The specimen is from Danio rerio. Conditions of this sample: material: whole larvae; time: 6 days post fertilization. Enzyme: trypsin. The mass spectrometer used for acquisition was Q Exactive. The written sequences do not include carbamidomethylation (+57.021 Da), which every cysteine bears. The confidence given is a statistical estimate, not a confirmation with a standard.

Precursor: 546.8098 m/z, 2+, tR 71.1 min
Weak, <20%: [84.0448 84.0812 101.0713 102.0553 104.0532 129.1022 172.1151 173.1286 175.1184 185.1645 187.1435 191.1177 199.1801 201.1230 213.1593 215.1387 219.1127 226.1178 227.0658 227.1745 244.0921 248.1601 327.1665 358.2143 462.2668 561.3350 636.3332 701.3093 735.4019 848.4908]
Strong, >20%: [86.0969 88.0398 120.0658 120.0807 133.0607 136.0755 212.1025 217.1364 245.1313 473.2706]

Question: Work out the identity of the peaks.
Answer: 84.0448 [imm(Q-NH3)], 84.0812 [imm(K-NH3)], 86.0969 [imm(L/I)], 101.0713 [imm(Q)], 104.0532 [imm(M)], 129.1022 [y1-H2O], 136.0755 [imm(Y)], 185.1645 [IV-CO internal], 199.1801 [LI-CO internal], 213.1593 [IV internal], 217.1364 [a2], 226.1178 [PQ internal], 227.1745 [LI internal], 245.1313 [b2], 248.1601 [y2], 327.1665 [PQT internal], 358.2143 [b3], 473.2706 [y4], 636.3332 [y5], 735.4019 [y6], 848.4908 [y7]

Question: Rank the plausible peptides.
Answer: MLIVYPQTK
Confidence: 99%

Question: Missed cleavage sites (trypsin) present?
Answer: None present.

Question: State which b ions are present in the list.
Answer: b2 and b3.